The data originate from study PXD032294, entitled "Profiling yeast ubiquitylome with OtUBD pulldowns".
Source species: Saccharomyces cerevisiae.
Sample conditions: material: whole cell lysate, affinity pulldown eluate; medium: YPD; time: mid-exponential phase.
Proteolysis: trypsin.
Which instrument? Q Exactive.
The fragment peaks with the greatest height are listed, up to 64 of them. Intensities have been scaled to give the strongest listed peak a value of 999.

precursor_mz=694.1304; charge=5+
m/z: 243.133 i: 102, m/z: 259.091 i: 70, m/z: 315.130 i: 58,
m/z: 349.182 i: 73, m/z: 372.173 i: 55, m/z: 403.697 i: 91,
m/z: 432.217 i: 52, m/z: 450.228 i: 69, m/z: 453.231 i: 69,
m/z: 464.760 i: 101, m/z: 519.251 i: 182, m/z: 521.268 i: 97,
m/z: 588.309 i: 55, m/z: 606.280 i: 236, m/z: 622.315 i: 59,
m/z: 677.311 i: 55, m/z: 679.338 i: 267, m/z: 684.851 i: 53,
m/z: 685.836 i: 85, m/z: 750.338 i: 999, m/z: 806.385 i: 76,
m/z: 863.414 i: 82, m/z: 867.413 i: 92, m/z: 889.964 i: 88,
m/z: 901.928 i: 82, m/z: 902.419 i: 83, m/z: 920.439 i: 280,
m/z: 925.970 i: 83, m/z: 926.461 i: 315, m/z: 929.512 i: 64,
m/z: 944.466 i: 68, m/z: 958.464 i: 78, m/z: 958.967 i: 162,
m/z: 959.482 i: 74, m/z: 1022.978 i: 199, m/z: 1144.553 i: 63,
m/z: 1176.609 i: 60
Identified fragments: 432.217 [y3+], 519.251 [y4+], 606.280 [y5+], 750.338 [y7+], 863.414 [y8+], 920.439 [y9+], 901.928 [b16++], 958.464 [b17++], 1022.978 [b18++], 902.419 [y9-H2O+], 243.133 [internal IE], 259.091 [internal EE], 372.173 [internal ELE], 958.967 [b17++ isotope]
Top candidate: TTDKKPVADRTEDDETIELEEMGIGSSSQER (prob. 90%)
Formula: C140H232N40O60S
Explained intensity: 56%
Bond coverage: 9 of 30
Protein match: Manganese transporter SMF2 (SMF2, P38778)
Position in protein: 471-501
Organism: Saccharomyces cerevisiae
Order not shown by the fragments: T1-T16, L19-M22, G25-S26, Q29-R31